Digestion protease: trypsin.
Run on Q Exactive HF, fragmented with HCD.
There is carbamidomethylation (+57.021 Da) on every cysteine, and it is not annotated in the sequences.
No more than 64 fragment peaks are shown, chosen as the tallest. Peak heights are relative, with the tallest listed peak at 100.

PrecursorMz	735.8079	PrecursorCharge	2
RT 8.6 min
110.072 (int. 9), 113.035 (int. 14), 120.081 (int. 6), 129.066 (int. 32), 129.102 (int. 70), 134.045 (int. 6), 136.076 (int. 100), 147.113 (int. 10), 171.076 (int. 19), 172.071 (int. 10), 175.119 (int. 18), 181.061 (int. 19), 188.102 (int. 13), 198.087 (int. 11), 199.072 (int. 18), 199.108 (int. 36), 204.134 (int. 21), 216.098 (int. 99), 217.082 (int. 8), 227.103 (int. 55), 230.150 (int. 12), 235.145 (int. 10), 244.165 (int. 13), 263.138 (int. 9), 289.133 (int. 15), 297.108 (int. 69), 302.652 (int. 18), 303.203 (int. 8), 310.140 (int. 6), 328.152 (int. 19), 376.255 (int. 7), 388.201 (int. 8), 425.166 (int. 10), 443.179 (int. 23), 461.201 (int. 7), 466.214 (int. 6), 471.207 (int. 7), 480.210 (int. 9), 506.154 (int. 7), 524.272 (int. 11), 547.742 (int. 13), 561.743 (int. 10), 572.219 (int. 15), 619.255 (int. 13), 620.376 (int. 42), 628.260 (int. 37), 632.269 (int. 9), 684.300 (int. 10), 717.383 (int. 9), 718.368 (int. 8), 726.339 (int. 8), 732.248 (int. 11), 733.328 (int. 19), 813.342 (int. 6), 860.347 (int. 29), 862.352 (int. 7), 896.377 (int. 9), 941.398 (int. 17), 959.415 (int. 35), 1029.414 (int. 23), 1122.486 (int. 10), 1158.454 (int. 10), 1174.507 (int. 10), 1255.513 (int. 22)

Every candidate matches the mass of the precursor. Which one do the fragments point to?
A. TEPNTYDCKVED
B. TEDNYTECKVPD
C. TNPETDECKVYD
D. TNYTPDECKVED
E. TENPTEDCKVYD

C. Totals of matched b and y ions: 3 for A, 1 for B, 11 for C, 5 for D and 6 for E.

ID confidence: almost certain, 99%
Matched peaks: {"immonium Y": 136.076, "b2": 216.098, "y2": 297.108, "y10^2": 628.260, "internal PETD": 443.179, "y8": 1029.414, "y10": 1255.513, "internal PET": 328.152, "b2-17": 199.072, "internal PETDE": 572.219, "a2": 188.102, "y10-18^2": 619.255, "y4": 524.272, "b2-18": 198.087, "internal PETDEC": 732.248, "b4-17": 425.166, "b10": 1174.507, "y5": 684.300, "y9": 1158.454, "internal CKV": 388.201, "internal TDEC": 506.154, "y6": 813.342, "internal PET-18": 310.140, "y1": 134.045}